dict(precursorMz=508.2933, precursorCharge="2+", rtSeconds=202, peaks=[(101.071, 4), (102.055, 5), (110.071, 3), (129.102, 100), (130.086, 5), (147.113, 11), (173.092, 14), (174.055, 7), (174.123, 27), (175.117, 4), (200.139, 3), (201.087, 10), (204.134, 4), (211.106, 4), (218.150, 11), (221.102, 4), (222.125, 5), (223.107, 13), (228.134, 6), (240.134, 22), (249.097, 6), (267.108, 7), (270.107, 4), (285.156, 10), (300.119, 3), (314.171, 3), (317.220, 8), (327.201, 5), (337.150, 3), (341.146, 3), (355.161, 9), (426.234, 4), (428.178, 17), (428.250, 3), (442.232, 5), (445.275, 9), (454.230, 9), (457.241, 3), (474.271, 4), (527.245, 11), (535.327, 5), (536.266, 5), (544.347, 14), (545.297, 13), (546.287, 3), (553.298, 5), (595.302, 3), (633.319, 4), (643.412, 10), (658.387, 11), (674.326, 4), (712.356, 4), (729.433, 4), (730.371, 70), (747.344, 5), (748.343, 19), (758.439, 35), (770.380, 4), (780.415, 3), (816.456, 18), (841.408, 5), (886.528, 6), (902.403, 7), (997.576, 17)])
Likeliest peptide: EKDVVQVAK
Estimated confidence: 99%
Mass error: +1.1 ppm; Intensity explained: 43%; Backbone bonds with an ion: 8 of 8; Order taken from the database: none
Ion assignments: 129.10 y_1-H2O, 758.44 y_7, 240.13 b_2-H2O, 544.35 y_5, 218.15 y_2, 147.11 y_1, 643.41 y_6, 445.28 y_4, 454.23 b_4-H2O, 355.16 b_3-H2O, 317.22 y_3, 886.53 y_8, 130.09 y_1-NH3, 442.23 internal DVVQ, 327.20 internal VVQ, 102.06 a_1, 553.30 b_5-H2O, 101.07 imm. Q, 426.23 b_8-H2O++, 428.25 y_4-NH3, 314.17 internal DVV, 200.14 y_2-H2O

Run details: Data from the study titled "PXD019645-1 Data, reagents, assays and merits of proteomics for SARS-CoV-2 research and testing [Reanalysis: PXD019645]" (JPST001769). Digestion was done with trypsin. The mass spectrometer was Orbitrap Fusion Lumos.